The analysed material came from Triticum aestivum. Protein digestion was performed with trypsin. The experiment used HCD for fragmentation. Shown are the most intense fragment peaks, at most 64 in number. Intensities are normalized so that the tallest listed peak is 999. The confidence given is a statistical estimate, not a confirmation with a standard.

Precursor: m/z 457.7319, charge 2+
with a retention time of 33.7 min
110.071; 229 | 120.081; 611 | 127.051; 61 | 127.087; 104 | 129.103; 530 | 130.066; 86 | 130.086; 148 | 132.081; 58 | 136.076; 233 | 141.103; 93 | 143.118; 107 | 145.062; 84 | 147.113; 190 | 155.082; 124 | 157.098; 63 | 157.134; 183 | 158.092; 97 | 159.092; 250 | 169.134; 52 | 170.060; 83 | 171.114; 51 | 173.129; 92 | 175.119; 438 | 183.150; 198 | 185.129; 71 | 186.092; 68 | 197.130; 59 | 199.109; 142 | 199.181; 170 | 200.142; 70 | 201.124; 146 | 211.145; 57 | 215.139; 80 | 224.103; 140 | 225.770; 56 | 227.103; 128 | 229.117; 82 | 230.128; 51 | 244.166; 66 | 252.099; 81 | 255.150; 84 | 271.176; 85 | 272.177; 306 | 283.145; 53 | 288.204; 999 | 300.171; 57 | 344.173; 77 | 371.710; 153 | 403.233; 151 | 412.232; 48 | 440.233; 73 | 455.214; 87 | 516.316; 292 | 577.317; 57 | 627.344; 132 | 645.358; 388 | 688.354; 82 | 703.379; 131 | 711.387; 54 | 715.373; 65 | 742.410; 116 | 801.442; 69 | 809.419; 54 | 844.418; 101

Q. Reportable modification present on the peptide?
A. The answer is no.

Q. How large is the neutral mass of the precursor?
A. Neutral mass: 913.449 Da; formula: (m/z − 1.00728) × 2.

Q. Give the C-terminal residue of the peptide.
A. R (arginine).

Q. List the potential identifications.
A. {"DGPELDIR": "confident"}

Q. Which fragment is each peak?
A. 145.062 a2; 158.092 y1-17; 175.119 y1; 252.099 b3-18; 271.176 y2-17; 288.204 y2; 371.710 y6^2; 403.233 y3; 455.214 internal PELD; 516.316 y4; 627.344 y5-18; 645.358 y5; 742.410 y6

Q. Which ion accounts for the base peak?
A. The ion observed at m/z 288.204 is y2. It represents the last 2 residues (IR), charge 1+.